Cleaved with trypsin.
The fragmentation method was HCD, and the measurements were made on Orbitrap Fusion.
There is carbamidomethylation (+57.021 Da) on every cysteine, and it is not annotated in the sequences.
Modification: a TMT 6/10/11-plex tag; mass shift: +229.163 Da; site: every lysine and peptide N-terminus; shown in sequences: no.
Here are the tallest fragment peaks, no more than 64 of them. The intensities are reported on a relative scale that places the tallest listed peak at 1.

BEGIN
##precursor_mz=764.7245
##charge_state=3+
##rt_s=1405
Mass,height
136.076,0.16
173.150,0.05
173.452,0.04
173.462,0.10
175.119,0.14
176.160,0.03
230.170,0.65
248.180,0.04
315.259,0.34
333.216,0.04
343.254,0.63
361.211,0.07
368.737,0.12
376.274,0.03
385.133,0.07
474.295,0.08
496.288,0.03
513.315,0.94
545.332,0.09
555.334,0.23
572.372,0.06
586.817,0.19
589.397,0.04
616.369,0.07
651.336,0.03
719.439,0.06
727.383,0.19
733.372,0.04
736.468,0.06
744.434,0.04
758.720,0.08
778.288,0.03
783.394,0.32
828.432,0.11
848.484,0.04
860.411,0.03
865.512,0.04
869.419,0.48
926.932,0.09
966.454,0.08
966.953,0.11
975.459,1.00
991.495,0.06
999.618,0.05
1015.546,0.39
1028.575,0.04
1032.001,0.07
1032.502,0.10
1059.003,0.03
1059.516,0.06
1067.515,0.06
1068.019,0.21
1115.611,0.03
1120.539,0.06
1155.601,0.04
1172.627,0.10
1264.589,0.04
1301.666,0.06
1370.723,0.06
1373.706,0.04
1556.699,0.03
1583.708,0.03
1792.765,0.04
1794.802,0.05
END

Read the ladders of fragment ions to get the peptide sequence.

At charge 3+, a precursor m/z of 764.7245 gives a neutral mass of 2291.152 Da.

From the C-terminus, the y series, with water plus one proton (19.018) as its origin:
y1 175.119: +156.101 = R
y3 589.397: +414.278 = a gap (could be G + K(+229.16), in either order)
y4 736.468: +147.071 = F
y5 865.512: +129.044 = E
y6 1028.575: +163.063 = Y
y7 1115.611: +87.036 = S
y8 1172.627: +57.016 = G
y9 1301.666: +129.039 = E
Spacing between the final y ion and MH+: 990.49 = a gap (residues unknown)

b series, N-terminal end first, starting from the mass of a proton (1.007):
b1 343.254: +342.247 = L/I with the terminal +229.16
b3 555.334: +212.080 = a gap (could be D + P, in either order)
b5 727.383: +172.049 = a gap (could be D + G, in either order)
b6 828.432: +101.049 = T
b7 991.495: +163.063 = Y
b8 1120.539: +129.044 = E
b10 1264.589: +144.050 = a gap (could be G + S, in either order)
b12 1556.699: +292.110 = a gap (could be E + Y, in either order)

That gives L[212.080][172.049]TYEGSYEF[414.278]R; these steps do not settle the rest. I and L are not distinguished.

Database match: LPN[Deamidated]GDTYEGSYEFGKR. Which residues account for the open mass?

212.080: PN[Deamidated], 212.080 by calculation
172.049: GD, 172.048 by calculation
414.278: GK[TMT6plex], 414.279 by calculation
Peptide mass: 2291.148 Da (calculated).

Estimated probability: 99%
What each peak is: 136.076 (imm Y), 175.119 (y1), 230.170 (tag ion), 315.259 (a1), 343.254 (b1), 368.737 (y4^2), 385.133 (internal PN[Deamidated]GD), 555.334 (b3), 572.372 (y3-NH3), 586.817 (y8^2), 589.397 (y3), 651.336 (y9^2), 719.439 (y4-NH3), 727.383 (b5), 736.468 (y4), 758.720 (p-H2O^3), 783.394 (y11^2), 828.432 (b6), 848.484 (y5-NH3), 860.411 (y13-H2O^2), 865.512 (y5), 869.419 (y13^2), 926.932 (y14^2), 966.454 (y15-H2O^2), 966.953 (y15-NH3^2), 975.459 (y15^2), 991.495 (b7), 1028.575 (y6), 1059.516 (b15^2), 1115.611 (y7), 1120.539 (b8), 1155.601 (y8-NH3), 1172.627 (y8), 1264.589 (b10), 1301.666 (y9), 1556.699 (b12)